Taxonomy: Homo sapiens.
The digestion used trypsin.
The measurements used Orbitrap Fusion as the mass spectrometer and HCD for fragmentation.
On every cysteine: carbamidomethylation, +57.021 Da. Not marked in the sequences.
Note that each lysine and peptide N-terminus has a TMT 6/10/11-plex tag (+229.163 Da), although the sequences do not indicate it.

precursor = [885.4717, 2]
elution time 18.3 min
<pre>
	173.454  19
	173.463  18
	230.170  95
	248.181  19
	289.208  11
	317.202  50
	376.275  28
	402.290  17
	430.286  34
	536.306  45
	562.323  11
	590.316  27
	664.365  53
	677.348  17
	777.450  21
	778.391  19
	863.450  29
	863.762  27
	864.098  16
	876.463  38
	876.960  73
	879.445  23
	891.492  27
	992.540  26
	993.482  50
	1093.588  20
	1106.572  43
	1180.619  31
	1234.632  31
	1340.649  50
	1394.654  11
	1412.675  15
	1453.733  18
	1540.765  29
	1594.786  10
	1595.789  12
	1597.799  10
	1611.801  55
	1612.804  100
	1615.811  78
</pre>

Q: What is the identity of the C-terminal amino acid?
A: K, that is, lysine.

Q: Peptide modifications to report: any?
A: No reportable modification.

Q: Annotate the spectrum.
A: {"230.170": "whole tag", "289.208": "a1", "317.202": "b1", "376.275": "y1", "402.290": "a2", "430.286": "b2", "536.306": "y2", "562.323": "a3", "590.316": "b3", "664.365": "y3", "677.348": "b4", "777.450": "y4", "778.391": "b5", "876.463": "prec-H2O++", "876.960": "prec-NH3++", "879.445": "b6", "891.492": "y5", "992.540": "y6", "993.482": "b7", "1093.588": "y7", "1106.572": "b8", "1180.619": "y8", "1234.632": "b9", "1340.649": "y9", "1394.654": "b10", "1453.733": "y10"}

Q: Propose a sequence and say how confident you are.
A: SICSTTNIQCK
Confidence: high, 99%

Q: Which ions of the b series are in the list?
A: b1, b2, b3, b4, b5, b6, b7, b8, b9 and b10.